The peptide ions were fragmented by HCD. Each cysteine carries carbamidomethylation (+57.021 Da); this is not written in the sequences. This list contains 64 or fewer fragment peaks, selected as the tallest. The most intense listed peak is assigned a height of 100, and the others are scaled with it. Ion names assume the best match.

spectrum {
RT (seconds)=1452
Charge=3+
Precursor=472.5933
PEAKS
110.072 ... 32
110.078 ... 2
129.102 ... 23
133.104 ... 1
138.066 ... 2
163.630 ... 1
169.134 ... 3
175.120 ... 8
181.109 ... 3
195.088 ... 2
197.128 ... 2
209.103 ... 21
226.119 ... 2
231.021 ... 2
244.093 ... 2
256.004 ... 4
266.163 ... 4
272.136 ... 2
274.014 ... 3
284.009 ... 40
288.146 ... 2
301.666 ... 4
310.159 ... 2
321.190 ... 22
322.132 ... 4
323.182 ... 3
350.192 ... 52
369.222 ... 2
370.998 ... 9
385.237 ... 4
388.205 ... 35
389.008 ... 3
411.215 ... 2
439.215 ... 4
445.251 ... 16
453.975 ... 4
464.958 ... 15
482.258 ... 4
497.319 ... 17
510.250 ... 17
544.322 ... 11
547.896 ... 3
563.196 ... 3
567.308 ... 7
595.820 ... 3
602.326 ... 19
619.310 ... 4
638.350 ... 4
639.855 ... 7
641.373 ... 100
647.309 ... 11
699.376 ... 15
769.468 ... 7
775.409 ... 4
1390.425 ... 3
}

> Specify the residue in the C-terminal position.
It is arginine (R).

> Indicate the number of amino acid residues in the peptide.
Its length is 13 residues.

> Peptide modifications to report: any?
The answer is no.

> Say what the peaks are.
175.120 (y1), 445.251 (y4), 544.322 (y5), 641.373 (y6), 321.190 (y6²⁺), 769.468 (y7), 385.237 (y7²⁺), 639.855 (y12²⁺), 209.103 (b2), 510.250 (b5), 647.309 (b6), 775.409 (b7), 388.205 (b7²⁺), 272.136 (y2-NH3), 595.820 (y11-NH3²⁺), 322.132 (b3-H2O), 181.109 (a2), 482.258 (a5), 619.310 (a6), 169.134 (int(PV-CO)), 195.088 (int(GH)), 197.128 (int(PV)), 266.163 (int(HK)), 323.182 (int(GHK)), 439.215 (int(MLGH)), 110.072 (imm. H)

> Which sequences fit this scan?
HAMLGHKPVGVNR
Reliability: confident
Next best: none

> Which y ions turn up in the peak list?
y1, y4, y5, y6, y7 and y12.

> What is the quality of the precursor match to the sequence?
We calculate m/z 472.5945, so the error is -2.5 ppm.

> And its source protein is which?
MRG/MORF4L-binding protein (MRGBP, Q9NV56), residues 41 to 53.

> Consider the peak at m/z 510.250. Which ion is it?
The peak at m/z 510.250 is assigned to b5, which represents the first 5 residues (HAMLG), charge 1+.